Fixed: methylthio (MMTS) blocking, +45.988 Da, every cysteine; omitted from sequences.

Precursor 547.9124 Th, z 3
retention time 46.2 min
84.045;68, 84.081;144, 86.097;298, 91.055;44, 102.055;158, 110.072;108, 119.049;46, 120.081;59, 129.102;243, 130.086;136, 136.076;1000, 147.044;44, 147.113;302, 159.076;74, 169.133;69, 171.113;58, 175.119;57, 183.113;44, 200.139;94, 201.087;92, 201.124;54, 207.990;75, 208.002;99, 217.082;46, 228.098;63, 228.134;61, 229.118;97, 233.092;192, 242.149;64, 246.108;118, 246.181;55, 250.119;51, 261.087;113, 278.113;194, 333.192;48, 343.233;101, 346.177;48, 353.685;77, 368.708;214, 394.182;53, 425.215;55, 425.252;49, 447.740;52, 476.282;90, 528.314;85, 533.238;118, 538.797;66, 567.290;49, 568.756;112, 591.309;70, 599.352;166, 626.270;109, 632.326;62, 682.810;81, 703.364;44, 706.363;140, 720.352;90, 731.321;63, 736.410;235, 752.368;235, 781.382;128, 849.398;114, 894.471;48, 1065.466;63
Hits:
  YNLDASEEEDSNKK | 99%
Modifications: none
Precursor error: -0.7 ppm
Share of listed intensity explained: 56%
Bonds covered: 9 of 13
Source protein: Zinc finger Ran-binding domain-containing protein 2 (Zranb2, Q9R020)
Taxon: Mus musculus
Ions assigned:
| m/z | ion |
|---|---|
| 147.113 | y_1 |
| 476.282 | y_4 |
| 591.309 | y_5 |
| 720.352 | y_6 |
| 849.398 | y_7 |
| 1065.466 | y_9 |
| 533.238 | y_9++ |
| 568.756 | y_10++ |
| 626.270 | y_11++ |
| 682.810 | y_12++ |
| 278.113 | b_2 |
| 129.102 | y_1-H2O |
| 130.086 | y_1-NH3 |
| 731.321 | y_13-NH3++ |
| 261.087 | b_2-NH3 |
| 250.119 | a_2 |
| 159.076 | internal-AS |
| 200.139 | internal-NL-CO |
| 201.124 | internal-LD-CO |
| 217.082 | internal-SE |
| 228.134 | internal-NL |
| 229.118 | internal-LD |
| 84.045 | immonium E-H2O |
| 84.081 | immonium K-NH3 |
| 86.097 | immonium L/I |
| 102.055 | immonium E |
| 136.076 | immonium Y |

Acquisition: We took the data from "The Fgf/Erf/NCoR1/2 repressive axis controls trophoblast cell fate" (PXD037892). Species sampled: Mus musculus. Conditions of this sample: strain: TSGFP trophoblast stem cell line; material: trophoblast stem cells; genotype: Tbl1x-3xFlag overexpression; treatment: PD0325901; dose: 3 µM; extract: anti-FLAG co-immunoprecipitation of nuclear extract, on-bead digest; method: Q Exactive HF. Cleaved with trypsin. Fragmentation used: HCD.